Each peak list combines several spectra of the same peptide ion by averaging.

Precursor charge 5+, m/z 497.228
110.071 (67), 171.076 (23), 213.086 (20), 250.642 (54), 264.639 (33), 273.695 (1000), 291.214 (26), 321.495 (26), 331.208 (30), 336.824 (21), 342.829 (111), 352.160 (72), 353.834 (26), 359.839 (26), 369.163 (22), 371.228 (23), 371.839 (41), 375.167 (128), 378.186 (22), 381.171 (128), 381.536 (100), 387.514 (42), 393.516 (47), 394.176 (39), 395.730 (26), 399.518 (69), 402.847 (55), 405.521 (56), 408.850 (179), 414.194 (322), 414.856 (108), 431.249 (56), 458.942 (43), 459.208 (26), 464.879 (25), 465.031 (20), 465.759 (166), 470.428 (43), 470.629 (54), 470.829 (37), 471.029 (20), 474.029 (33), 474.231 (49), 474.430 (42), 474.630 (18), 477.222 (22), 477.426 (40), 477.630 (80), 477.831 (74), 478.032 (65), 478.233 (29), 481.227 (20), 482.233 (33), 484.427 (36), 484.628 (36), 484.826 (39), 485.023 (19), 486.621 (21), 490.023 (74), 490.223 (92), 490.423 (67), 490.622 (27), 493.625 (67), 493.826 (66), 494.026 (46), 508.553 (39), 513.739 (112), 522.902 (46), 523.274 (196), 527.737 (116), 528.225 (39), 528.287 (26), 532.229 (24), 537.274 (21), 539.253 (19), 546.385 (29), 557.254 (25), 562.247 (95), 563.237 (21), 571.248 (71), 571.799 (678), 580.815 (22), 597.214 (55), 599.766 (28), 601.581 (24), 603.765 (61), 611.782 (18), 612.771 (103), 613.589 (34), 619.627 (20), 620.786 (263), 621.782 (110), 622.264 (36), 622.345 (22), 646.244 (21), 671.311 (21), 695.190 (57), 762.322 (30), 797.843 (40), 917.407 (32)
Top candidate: (+144.10)-VM(+15.99)HTQC(+57.02)HSTPDS(+79.97)AEDVRK(+144.10), probability 95%
Mods: an iTRAQ 4-plex tag on the N-terminus, oxidation on M2, carbamidomethylation on C6, phosphorylation on S12 and an iTRAQ 4-plex tag on K18; Chemical formula: C92[13C]6H161N30[15N]2O37PS2; Theoretical neutral mass: 2481.1021 Da; Share of listed intensity explained: 64%; Source protein: Alpha-2-HS-glycoprotein (Ahsg, P29699); Protein positions: 127-144; Order not fixed by the main ion series: V1-H3, T4-C6, P10-S12, V16-R17
Explained peaks: 291.214: y1; 546.385: y3; 273.695: y3^2; 331.208: y4^2; 395.730: y5^2; 431.249: y6^2; 620.786: y9^2; 414.194: y9^3; 671.311: y10^2; 264.639: b3^2; 917.407: b6; 459.208: b6^2; 527.737: b7^2; 352.160: b7^3; 571.248: b8^2; 381.171: b8^3; 621.782: b9^2; 414.856: b9^3; 646.244: b15^3; 465.759: y7-H3PO4^2; 523.274: y8-H3PO4^2; 571.799: y9-H3PO4^2; 611.782: y9-H2O^2; 562.247: b8-H2O^2; 612.771: b9-H2O^2; 762.322: b12-H3PO4^2; 797.843: b13-H3PO4^2; 477.630: prec-H3PO4^5; 484.427: prec-CH4SO^5; 493.625: prec-H2O^5; 493.826: prec-NH3^5; 213.086: int PD; 695.190: int PDS(+79.97)AED; 110.071: H immonium; 477.831: prec-H3PO4^5 isotope; 478.032: prec-H3PO4^5 2nd isotope; 478.233: prec-H3PO4^5 3rd isotope; 484.628: prec-CH4SO^5 isotope; 484.826: prec-CH4SO^5 2nd isotope; 485.023: prec-CH4SO^5 3rd isotope; 494.026: prec-NH3^5 isotope

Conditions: Sample organism: Mus musculus. Acquired with HCD fragmentation.